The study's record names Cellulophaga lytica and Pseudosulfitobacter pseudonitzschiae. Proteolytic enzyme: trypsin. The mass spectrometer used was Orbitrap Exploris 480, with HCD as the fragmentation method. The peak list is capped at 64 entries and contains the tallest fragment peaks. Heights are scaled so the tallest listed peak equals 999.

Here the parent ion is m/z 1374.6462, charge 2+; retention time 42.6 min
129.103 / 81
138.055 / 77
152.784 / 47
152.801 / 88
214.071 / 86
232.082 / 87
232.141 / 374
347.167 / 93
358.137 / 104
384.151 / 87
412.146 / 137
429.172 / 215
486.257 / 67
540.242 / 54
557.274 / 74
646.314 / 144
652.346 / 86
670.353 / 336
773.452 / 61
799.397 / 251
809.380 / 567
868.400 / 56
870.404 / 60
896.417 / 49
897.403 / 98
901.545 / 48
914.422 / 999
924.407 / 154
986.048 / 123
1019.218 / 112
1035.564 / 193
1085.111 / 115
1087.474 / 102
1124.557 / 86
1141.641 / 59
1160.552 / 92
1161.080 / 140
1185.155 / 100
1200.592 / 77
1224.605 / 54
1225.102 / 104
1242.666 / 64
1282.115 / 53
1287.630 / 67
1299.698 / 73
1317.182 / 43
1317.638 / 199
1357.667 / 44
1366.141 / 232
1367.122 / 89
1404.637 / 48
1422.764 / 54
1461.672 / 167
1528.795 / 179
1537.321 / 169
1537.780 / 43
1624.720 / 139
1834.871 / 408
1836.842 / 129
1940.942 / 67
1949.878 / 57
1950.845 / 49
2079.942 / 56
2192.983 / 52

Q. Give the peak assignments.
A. 232.141 is y2, 347.167 is y3, 646.314 is y6, 809.380 is y7, 924.407 is y8, 1087.474 is y9, 1404.637 is y12, 1461.672 is y13, 1624.720 is y14, 1834.871 is y16, 1949.878 is y17, 1160.552 is y20^2, 1224.605 is y22^2, 358.137 is b4, 429.172 is b5, 557.274 is b6, 670.353 is b7, 799.397 is b8, 914.422 is b9, 1124.557 is b11, 1287.630 is b12, 412.146 is b5-NH3, 540.242 is b6-NH3, 652.346 is b7-H2O, 896.417 is b9-H2O, 897.403 is b9-NH3, 1366.141 is prec-NH3^2, 486.257 is int KIED, 1225.102 is y22^2 isotope

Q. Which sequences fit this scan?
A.
1) DANGAKIEDPIYGGFLYDYGLEDGR: 99%